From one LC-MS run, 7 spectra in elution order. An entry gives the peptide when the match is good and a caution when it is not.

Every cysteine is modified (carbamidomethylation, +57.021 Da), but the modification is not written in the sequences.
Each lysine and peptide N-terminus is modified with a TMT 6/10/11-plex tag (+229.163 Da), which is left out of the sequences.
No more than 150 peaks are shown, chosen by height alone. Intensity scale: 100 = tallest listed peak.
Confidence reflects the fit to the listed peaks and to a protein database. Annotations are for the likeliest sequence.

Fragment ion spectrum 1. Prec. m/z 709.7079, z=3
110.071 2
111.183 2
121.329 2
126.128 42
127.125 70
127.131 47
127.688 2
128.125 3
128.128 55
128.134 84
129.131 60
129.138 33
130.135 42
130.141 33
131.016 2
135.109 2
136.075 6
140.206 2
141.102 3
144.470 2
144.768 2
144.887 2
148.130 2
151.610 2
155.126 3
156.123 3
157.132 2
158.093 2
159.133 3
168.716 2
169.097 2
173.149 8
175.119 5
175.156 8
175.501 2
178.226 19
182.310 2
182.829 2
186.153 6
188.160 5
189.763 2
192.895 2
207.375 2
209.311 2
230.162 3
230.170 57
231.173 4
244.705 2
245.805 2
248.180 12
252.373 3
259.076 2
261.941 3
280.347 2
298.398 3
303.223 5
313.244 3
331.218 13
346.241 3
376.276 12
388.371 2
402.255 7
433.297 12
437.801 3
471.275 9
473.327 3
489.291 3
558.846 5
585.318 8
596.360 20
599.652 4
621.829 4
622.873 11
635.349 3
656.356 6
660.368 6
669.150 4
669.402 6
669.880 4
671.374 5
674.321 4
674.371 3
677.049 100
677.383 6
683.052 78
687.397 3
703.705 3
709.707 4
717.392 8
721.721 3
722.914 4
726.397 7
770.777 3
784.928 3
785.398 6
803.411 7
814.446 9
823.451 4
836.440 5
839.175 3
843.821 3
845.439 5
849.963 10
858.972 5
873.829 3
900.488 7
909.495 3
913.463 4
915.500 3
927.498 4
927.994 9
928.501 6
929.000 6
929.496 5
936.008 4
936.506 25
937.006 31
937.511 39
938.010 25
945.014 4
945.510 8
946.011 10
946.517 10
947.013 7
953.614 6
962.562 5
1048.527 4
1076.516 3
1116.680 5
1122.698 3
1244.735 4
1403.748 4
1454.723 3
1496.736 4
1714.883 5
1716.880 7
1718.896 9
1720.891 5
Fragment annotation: 126.128 is reporter ion | 127.125 is reporter ion | 127.131 is reporter ion | 128.125 is reporter ion | 128.128 is reporter ion | 128.134 is reporter ion | 129.131 is reporter ion | 129.138 is reporter ion | 130.135 is reporter ion | 130.141 is reporter ion | 136.075 is Imm-Y | 230.170 is tag ion | 231.173 is tag ion iso1 | 303.223 is a1 | 331.218 is b1 | 376.276 is y1 | 402.255 is b2 | 433.297 is y2 | 471.275 is b3-98 | 558.846 is y5^2 | 585.318 is b4-98 | 596.360 is y3 | 622.873 is y6^2 | 656.356 is b5-98 | 677.049 is precursor-98^3 | 677.383 is precursor-98^3 iso1 | 687.397 is y7^2 | 703.705 is precursor-18^3 | 709.707 is precursor^3 | 717.392 is b9-98^2 | 722.914 is y8^2 | 785.398 is b6-98 | 814.446 is y10-98^2 | 849.963 is y11-98^2 | 913.463 is b7-98 | 953.614 is y4 | 1076.516 is b8-98 | 1116.680 is y5 | 1244.735 is y6
Proposed sequence: TAS(+79.97)NAEQYKYGK
Probability correct: 0.99
Modified residues: phosphorylation on S3 | From protein: Actin filament-associated protein 1 (Afap1, Q80YS6) | Order not fixed by the main ion series: S3-N4

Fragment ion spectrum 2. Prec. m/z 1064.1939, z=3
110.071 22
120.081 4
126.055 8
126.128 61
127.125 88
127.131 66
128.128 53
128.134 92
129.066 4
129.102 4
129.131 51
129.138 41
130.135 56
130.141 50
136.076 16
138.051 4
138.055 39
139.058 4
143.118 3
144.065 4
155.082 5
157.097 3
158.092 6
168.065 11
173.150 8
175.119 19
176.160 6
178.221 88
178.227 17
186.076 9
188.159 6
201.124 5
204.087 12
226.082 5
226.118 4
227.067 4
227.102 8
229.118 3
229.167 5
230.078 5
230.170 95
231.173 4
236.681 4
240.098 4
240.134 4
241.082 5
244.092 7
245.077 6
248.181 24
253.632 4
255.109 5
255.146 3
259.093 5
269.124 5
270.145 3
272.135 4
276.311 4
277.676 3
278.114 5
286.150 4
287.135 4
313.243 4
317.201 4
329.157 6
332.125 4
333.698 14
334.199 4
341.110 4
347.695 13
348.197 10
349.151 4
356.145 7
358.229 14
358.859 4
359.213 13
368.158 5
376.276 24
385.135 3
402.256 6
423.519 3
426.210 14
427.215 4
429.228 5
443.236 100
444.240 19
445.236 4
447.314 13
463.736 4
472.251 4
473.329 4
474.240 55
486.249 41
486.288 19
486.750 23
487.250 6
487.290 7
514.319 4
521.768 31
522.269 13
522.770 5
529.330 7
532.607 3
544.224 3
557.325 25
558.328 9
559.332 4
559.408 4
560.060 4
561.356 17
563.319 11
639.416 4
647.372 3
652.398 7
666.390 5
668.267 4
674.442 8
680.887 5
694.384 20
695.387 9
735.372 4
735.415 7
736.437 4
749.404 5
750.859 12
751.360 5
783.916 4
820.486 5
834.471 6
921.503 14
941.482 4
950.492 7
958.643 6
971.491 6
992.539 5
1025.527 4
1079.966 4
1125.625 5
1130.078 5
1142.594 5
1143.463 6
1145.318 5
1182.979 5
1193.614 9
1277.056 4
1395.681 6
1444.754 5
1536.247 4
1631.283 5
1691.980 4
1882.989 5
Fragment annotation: 120.081 is Imm-F | 126.128 is reporter ion | 127.125 is reporter ion | 127.131 is reporter ion | 128.128 is reporter ion | 128.134 is reporter ion | 129.131 is reporter ion | 129.138 is reporter ion | 130.135 is reporter ion | 130.141 is reporter ion | 230.170 is tag ion | 231.173 is tag ion iso1 | 359.213 is b1 | 376.276 is y1 | 447.314 is y2 | 474.240 is b2 | 561.356 is y3 | 563.319 is b6-98^2 | 674.442 is y4 | 749.404 is b10-98^2 | 834.471 is y5 | 921.503 is y6 | 950.492 is b14-98^2 | 992.539 is y7 | 1125.625 is b6-98 | 1130.078 is b18-98^2 | 1193.614 is y9 | 1395.681 is y11
Proposed sequence: EDPQKS(+79.97)PAGFSLSDSNASCINAK
Probability correct: 0.99
Modified residues: phosphorylation on S6 | From protein: Nucleolar protein 8 (Nol8, Q3UHX0) | Order not fixed by the main ion series: P3-L12, S13-D14, S15-N16

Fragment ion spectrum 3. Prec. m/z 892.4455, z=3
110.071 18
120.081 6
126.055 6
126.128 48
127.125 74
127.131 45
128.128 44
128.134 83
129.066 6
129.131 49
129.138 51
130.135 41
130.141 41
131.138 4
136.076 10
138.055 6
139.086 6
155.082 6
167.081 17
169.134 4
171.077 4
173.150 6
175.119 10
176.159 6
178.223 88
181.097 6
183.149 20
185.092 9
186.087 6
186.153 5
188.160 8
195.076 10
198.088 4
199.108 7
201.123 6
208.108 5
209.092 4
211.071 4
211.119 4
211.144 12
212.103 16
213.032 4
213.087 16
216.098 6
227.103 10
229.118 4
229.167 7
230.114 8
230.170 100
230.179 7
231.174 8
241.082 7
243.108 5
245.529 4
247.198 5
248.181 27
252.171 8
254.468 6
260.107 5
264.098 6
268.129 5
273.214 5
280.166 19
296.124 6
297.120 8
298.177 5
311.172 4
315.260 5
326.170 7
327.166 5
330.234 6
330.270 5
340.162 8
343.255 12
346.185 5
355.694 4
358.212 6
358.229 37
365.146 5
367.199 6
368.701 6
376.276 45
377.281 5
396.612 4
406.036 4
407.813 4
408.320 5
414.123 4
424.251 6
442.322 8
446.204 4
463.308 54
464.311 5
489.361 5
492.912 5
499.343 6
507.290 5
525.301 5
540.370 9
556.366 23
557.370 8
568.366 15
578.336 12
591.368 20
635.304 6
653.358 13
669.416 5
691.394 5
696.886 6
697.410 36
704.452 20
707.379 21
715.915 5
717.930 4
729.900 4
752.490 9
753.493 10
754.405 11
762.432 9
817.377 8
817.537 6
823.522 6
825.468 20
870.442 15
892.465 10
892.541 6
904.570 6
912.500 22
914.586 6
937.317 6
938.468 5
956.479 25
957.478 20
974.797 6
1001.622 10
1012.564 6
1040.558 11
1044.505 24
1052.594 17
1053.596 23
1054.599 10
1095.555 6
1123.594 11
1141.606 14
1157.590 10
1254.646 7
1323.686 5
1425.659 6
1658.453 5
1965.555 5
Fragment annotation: 126.128 is reporter ion | 127.125 is reporter ion | 127.131 is reporter ion | 128.128 is reporter ion | 128.134 is reporter ion | 129.131 is reporter ion | 129.138 is reporter ion | 130.135 is reporter ion | 130.141 is reporter ion | 131.138 is reporter ion | 136.076 is Imm-Y | 230.170 is tag ion | 231.174 is tag ion iso1 | 280.166 is int. PLS-18 | 298.177 is int. PLS | 330.234 is a1 | 358.229 is b1 | 376.276 is y1 | 377.281 is y1 iso1 | 463.308 is y2 | 464.311 is y2 iso1 | 540.370 is a3 | 568.366 is b3 | 578.336 is y3 | 669.416 is a4 | 697.410 is b4 | 707.379 is y4 | 825.468 is b5 | 870.442 is y5 | 912.500 is b6 | 1012.564 is a7 | 1040.558 is b7 | 1044.505 is y7 | 1123.594 is b8-18 | 1141.606 is b8 | 1157.590 is y8 | 1254.646 is y9
Proposed sequence: QPLEQSQTIS(+79.97)PLSSYEDSK
Probability correct: 0.99
Modified residues: phosphorylation on S10 | Order not fixed by the main ion series: P2-L3, I9-S10

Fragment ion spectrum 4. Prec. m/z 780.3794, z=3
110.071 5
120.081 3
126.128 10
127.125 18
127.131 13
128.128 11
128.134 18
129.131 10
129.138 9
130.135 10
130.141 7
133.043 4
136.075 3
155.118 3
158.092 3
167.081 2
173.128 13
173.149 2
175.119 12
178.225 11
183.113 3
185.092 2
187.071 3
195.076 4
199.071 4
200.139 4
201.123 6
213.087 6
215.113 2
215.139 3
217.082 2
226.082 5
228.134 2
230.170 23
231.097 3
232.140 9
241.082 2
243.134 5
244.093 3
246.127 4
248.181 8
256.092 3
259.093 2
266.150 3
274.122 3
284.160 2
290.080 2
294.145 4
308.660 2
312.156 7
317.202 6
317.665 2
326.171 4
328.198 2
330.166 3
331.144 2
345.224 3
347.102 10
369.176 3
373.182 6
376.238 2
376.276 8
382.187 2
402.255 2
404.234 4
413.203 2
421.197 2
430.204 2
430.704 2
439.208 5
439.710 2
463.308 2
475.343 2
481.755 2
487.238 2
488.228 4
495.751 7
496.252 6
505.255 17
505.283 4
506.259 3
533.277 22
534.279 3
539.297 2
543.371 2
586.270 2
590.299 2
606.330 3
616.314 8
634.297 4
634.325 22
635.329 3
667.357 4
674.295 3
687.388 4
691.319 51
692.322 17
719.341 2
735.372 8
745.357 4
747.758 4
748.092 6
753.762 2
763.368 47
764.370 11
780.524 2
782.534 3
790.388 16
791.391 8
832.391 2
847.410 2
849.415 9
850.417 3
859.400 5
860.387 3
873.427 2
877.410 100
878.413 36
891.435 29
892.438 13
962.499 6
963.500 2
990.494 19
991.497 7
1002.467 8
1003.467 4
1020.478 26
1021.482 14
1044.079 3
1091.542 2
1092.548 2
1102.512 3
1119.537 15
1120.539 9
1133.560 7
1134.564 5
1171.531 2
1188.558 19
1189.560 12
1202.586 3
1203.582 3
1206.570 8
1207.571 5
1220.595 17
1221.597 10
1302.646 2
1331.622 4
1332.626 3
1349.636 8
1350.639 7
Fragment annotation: 126.128 is reporter ion | 127.125 is reporter ion | 127.131 is reporter ion | 128.128 is reporter ion | 128.134 is reporter ion | 129.131 is reporter ion | 129.138 is reporter ion | 130.135 is reporter ion | 130.141 is reporter ion | 133.043 is Imm-C(cam) | 158.092 is y1-17 | 173.128 is int. SL-28 | 175.119 is y1 | 183.113 is int. SL-18 | 187.071 is int. GE | 199.071 is int. SE-18 | 200.139 is int. NI-28 | 201.123 is int. SL | 213.087 is int. ET-18 | 215.113 is y2-17 | 215.139 is int. IE-28 | 217.082 is int. SE | 226.082 is int. EN-18 | 228.134 is int. NI | 230.170 is tag ion | 231.097 is int. ET | 232.140 is y2 | 243.134 is int. IE | 244.093 is int. EN | 246.127 is int. CL-28 | 274.122 is int. CL | 290.080 is int. EC | 312.156 is int. IES-18 | 317.202 is b1 | 328.198 is y3-17 | 330.166 is int. IES | 331.144 is int. CLG | 345.224 is y3 | 347.102 is int. GEC | 376.238 is a2 | 404.234 is b2 | 488.228 is y4-17 | 505.255 is y4 | 505.283 is a3 | 506.259 is y4 iso1 | 533.277 is b3 | 534.279 is b3 iso1 | 606.330 is a4 | 616.314 is b4-18 | 634.297 is y5 | 634.325 is b4 | 635.329 is b4 iso1 | 674.295 is y6-17 | 691.319 is y6 | 692.322 is y6 iso1 | 735.372 is a5 | 745.357 is b5-18 | 763.368 is b5 | 764.370 is b5 iso1 | 790.388 is y7 | 791.391 is y7 iso1 | 849.415 is a6 | 850.417 is a6 iso1 | 859.400 is b6-18 | 860.387 is b6-17 | 873.427 is y8-18 | 877.410 is b6 | 878.413 is b6 iso1 | 891.435 is y8 | 892.438 is y8 iso1 | 962.499 is a7 | 963.500 is a7 iso1 | 990.494 is b7 | 991.497 is b7 iso1 | 1002.467 is y9-18 | 1003.467 is y9-18 iso1 | 1020.478 is y9 | 1021.482 is y9 iso1 | 1091.542 is a8 | 1092.548 is a8 iso1 | 1102.512 is b8-17 | 1119.537 is b8 | 1120.539 is b8 iso1 | 1133.560 is y10 | 1134.564 is y10 iso1 | 1188.558 is b9-18 | 1189.560 is b9-18 iso1 | 1202.586 is y11-18 | 1203.582 is y11-18 iso1 | 1206.570 is b9 | 1207.571 is b9 iso1 | 1220.595 is y11 | 1221.597 is y11 iso1 | 1331.622 is y12-18 | 1332.626 is y12-18 iso1 | 1349.636 is y12 | 1350.639 is y12 iso1
Proposed sequence: SSETENIESLETVGECLGR
Probability correct: 0.99
Modified residues: only the fixed ones | From protein: Nestin (Nes, Q6P5H2) | Order not fixed by the main ion series: none

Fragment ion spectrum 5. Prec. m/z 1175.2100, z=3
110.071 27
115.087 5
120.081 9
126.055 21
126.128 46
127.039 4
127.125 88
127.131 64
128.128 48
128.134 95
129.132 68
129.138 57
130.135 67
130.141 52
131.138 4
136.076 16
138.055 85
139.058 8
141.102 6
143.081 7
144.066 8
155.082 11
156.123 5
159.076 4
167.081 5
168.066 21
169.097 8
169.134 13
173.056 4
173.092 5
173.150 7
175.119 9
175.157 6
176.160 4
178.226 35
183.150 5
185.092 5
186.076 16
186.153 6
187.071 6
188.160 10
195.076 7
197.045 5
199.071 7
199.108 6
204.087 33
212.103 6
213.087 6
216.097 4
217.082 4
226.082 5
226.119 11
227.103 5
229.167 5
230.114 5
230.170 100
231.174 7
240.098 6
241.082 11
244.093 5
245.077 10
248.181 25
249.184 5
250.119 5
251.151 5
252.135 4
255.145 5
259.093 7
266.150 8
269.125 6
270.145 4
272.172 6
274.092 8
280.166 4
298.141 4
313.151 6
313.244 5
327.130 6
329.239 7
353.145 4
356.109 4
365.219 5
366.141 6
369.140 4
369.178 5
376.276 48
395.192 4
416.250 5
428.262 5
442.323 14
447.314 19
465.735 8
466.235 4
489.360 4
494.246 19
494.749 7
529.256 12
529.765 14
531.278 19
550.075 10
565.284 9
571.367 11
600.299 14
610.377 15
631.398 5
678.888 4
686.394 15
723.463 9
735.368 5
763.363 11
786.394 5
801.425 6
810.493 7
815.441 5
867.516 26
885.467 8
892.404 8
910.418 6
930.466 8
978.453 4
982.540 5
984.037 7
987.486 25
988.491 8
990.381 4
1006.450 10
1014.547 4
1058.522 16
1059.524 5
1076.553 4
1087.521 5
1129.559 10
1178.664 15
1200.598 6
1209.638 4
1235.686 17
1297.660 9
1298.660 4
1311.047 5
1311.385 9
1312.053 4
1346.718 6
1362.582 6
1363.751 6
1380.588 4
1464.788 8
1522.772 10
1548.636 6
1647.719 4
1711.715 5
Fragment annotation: 110.071 is Imm-H | 126.128 is reporter ion | 127.125 is reporter ion | 127.131 is reporter ion | 128.128 is reporter ion | 128.134 is reporter ion | 129.132 is reporter ion | 129.138 is reporter ion | 130.135 is reporter ion | 130.141 is reporter ion | 131.138 is reporter ion | 136.076 is Imm-Y | 230.170 is tag ion | 231.174 is tag ion iso1 | 244.093 is int. ADG | 369.178 is int. GPVD | 376.276 is y1 | 416.250 is b1 | 447.314 is y2 | 531.278 is b2 | 600.299 is b3-98 | 610.377 is y3 | 723.463 is y4 | 763.363 is b4-98 | 801.425 is y13^2 | 810.493 is y5 | 867.516 is y6 | 892.404 is b5-98 | 982.540 is y7 | 990.381 is b5 | 1006.450 is b6-98 | 1178.664 is y9 | 1235.686 is y10 | 1346.718 is y11-17 | 1363.751 is y11 | 1464.788 is y12 | 1711.715 is b13-98
Proposed sequence: WDS(+79.97)YENM(+15.99)SADGEVLHTQGPVDGSLYAK
Probability correct: 0.90
Also possible: WDSYENM(+15.99)S(+79.97)ADGEVLHTQGPVDGSLYAK, probability 0.05
Modified residues: phosphorylation on S3 and oxidation on M7 | From protein: Tensin-3 (Tns3, Q5SSZ5) | Order not fixed by the main ion series: S3-E5, N6-L14, P19-V20

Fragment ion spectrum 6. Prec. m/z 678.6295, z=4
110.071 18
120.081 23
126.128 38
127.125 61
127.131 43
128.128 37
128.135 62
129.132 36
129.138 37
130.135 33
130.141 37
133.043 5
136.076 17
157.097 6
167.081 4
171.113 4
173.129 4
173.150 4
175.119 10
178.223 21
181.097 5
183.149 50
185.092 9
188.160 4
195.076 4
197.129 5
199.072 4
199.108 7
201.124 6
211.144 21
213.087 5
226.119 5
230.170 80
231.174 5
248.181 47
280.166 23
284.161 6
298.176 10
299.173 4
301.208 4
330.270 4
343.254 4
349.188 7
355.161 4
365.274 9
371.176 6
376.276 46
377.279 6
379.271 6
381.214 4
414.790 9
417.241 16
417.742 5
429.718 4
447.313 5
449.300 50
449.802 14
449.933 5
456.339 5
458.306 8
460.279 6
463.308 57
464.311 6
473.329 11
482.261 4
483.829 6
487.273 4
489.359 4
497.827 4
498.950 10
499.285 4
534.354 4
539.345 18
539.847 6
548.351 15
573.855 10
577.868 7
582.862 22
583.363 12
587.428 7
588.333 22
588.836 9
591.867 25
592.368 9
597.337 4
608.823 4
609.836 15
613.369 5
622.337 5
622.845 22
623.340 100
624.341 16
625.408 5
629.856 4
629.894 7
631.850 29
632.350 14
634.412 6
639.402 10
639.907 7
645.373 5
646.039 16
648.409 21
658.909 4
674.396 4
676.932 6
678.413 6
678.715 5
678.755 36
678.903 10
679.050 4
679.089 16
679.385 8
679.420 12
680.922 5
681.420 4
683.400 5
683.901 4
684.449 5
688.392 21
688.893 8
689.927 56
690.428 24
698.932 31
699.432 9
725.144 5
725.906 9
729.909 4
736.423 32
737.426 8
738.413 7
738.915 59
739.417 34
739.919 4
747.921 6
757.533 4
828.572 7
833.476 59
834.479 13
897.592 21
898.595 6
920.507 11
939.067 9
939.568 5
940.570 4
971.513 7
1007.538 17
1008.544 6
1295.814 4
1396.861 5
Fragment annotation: 126.128 is reporter ion | 127.125 is reporter ion | 127.131 is reporter ion | 128.128 is reporter ion | 128.135 is reporter ion | 129.132 is reporter ion | 129.138 is reporter ion | 130.135 is reporter ion | 130.141 is reporter ion | 133.043 is Imm-C(cam) | 157.097 is int. SP-28 | 167.081 is int. SP-18 | 171.113 is int. GL | 173.129 is int. SI-28 | 181.097 is int. PT-18 | 183.149 is int. PI-28 | 185.092 is int. SP | 199.108 is int. PT | 201.124 is int. SI | 211.144 is int. PI | 230.170 is tag ion | 231.174 is tag ion iso1 | 280.166 is int. PIS-18 | 298.176 is int. PIS | 371.176 is int. PLC | 376.276 is y1 | 377.279 is y1 iso1 | 379.271 is b3^2 | 414.790 is b4^2 | 417.241 is y5^2 | 417.742 is y5^2 iso1 | 449.300 is b5-98^2 | 449.802 is b5-98^2 iso1 | 463.308 is y2 | 464.311 is y2 iso1 | 482.261 is int. PISSP | 497.827 is b6-98^2 | 548.351 is b7-98^2 | 587.428 is b1 | 588.333 is b7-18^2 | 588.836 is b7-18^2 iso1 | 591.867 is b8-98^2 | 592.368 is b8-98^2 iso1 | 597.337 is b7^2 | 623.340 is y3 | 624.341 is y3 iso1 | 631.850 is b8-18^2 | 632.350 is b8-18^2 iso1 | 648.409 is b9-98^2 | 688.392 is b9-18^2 | 688.893 is b9-18^2 iso1 | 698.932 is b10-98^2 | 699.432 is b10-98^2 iso1 | 736.423 is y4 | 737.426 is y4 iso1 | 738.915 is b10-18^2 | 739.417 is b10-18^2 iso1 | 739.919 is b10-18^2 iso2 | 747.921 is b10^2 | 757.533 is b3 | 828.572 is b4 | 833.476 is y5 | 834.479 is y5 iso1 | 897.592 is b5-98 | 898.595 is b5-98 iso1 | 920.507 is y6 | 1007.538 is y7 | 1008.544 is y7 iso1 | 1295.814 is b9-98 | 1396.861 is b10-98
Proposed sequence: KGLAS(+79.97)PTSITPISSPLCSK
Probability correct: 0.99
Modified residues: phosphorylation on S5 | From protein: Supervillin (Svil, Q8K4L3) | Order not fixed by the main ion series: G2-L3, S5-T7, S8-T10, P11-I12

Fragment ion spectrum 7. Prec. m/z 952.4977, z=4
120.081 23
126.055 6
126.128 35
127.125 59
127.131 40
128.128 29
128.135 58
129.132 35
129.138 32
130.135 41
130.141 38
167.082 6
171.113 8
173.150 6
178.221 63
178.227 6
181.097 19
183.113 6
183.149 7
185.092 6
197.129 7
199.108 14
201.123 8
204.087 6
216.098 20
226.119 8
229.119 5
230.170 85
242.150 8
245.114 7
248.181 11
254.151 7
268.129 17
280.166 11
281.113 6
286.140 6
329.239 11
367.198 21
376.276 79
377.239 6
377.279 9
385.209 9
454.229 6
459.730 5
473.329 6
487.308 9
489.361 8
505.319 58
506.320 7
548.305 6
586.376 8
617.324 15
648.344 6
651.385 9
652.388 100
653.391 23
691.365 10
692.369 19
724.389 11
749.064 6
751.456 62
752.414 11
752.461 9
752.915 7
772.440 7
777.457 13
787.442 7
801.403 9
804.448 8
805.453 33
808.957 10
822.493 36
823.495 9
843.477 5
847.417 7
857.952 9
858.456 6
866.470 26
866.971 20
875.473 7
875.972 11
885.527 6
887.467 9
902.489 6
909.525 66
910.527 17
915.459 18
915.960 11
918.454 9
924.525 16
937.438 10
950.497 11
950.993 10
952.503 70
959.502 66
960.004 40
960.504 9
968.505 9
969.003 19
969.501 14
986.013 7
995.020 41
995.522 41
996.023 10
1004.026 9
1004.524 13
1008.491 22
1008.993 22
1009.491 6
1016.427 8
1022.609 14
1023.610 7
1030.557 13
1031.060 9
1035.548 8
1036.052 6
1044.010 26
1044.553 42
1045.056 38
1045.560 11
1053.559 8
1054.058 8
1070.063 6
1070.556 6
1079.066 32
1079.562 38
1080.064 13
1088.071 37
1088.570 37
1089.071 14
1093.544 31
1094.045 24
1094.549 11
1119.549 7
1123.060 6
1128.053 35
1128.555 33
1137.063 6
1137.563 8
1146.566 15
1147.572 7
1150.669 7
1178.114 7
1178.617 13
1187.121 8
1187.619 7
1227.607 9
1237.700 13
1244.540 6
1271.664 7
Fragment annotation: 120.081 is Imm-F | 126.128 is reporter ion | 127.125 is reporter ion | 127.131 is reporter ion | 128.128 is reporter ion | 128.135 is reporter ion | 129.132 is reporter ion | 129.138 is reporter ion | 130.135 is reporter ion | 130.141 is reporter ion | 167.082 is int. SP-18 | 171.113 is int. AV | 181.097 is int. PT-18 | 183.113 is int. TV-18 | 185.092 is int. SP | 199.108 is int. PT | 201.123 is int. TV | 216.098 is int. SQ | 229.119 is int. LD | 230.170 is tag ion | 242.150 is int. QL | 286.140 is int. DAV | 376.276 is y1 | 377.239 is b1 | 377.279 is y1 iso1 | 385.209 is int. VSPT | 487.308 is y2-18 | 505.319 is y2 | 506.320 is y2 iso1 | 548.305 is b3 | 586.376 is int. LDK | 617.324 is b4-98 | 652.388 is y3 | 653.391 is y3 iso1 | 751.456 is y4 | 752.414 is b10-98^2 | 752.461 is y4 iso1 | 752.915 is b10-98^2 iso1 | 801.403 is b10^2 | 808.957 is b11-98^2 | 822.493 is y5 | 823.495 is y5 iso1 | 847.417 is b6-98 | 857.952 is b11^2 | 858.456 is b11^2 iso1 | 866.470 is b12-98^2 | 866.971 is b12-98^2 iso1 | 909.525 is y6 | 910.527 is y6 iso1 | 915.459 is b12^2 | 915.960 is b12^2 iso1 | 918.454 is b7-98 | 952.503 is precursor^4 | 959.502 is b14-98^2 | 960.004 is b14-98^2 iso1 | 960.504 is b14-98^2 iso2 | 995.020 is b15-98^2 | 995.522 is b15-98^2 iso1 | 996.023 is b15-98^2 iso2 | 1008.491 is b14^2 | 1008.993 is b14^2 iso1 | 1009.491 is b14^2 iso2 | 1016.427 is b7 | 1022.609 is y7 | 1023.610 is y7 iso1 | 1044.010 is b15^2 | 1044.553 is b16-98^2 | 1045.056 is b16-98^2 iso1 | 1045.560 is b16-98^2 iso2 | 1088.071 is b17-98^2 | 1088.570 is b17-98^2 iso1 | 1089.071 is b17-98^2 iso2 | 1093.544 is b16^2 | 1094.045 is b16^2 iso1 | 1094.549 is b16^2 iso2 | 1128.053 is b17-18^2 | 1128.555 is b17-18^2 iso1 | 1137.063 is b17^2 | 1137.563 is b17^2 iso1 | 1146.566 is b9-98 | 1147.572 is b9-98 iso1 | 1150.669 is y8 | 1187.121 is b19-98^2 | 1187.619 is b19-98^2 iso1 | 1237.700 is y9 | 1244.540 is b9
Proposed sequence: FNGS(+79.97)TEALDKLDADAVSPTVSQLSAVFEK
Probability correct: 0.75
Also possible: FNGST(+79.97)EALDKLDADAVSPTVSQLSAVFEK, probability 0.25
From protein: Neurabin-2 (Ppp1r9b, Q6R891)

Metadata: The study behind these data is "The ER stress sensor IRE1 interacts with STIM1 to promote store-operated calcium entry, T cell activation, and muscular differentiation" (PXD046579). This sample is of Mus musculus origin. Phosphoproteomic comparison of IRE1 knockout mouse embryonic fibroblasts with knockout cells re-expressing HA-tagged IRE1, grown in 25 mM glucose medium. Biological replicates of both genotypes were TMT-labelled, pooled and analysed in a single multiplexed run after phosphopeptide enrichment. Conditions of this sample: strain: mouse embryonic fibroblasts; material: cells; medium: 25 mM glucose medium; extract: Fe-NTA phosphopeptide enrichment; mixed genotypes: IRE1 knockout and IRE1 knockout with IRE1-HA re-expression. Peptides were generated by digestion with trypsin. Mass spectrometer Orbitrap Fusion Lumos, fragmentation HCD.